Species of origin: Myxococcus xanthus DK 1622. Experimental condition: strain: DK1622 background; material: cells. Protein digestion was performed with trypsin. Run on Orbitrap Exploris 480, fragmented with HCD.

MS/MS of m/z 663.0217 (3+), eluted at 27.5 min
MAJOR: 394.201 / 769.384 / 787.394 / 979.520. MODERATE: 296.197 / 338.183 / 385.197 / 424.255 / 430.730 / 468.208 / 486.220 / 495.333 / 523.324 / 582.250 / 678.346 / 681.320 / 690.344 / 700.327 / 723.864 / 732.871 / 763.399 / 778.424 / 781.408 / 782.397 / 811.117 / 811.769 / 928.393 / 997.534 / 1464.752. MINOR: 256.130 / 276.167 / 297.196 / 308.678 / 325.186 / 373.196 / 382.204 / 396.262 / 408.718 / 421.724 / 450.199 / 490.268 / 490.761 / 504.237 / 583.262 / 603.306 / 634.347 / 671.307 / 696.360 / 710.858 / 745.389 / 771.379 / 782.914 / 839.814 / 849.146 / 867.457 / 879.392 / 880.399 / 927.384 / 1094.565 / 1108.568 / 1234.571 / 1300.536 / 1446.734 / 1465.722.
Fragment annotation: none made
Interpretation: no reliable match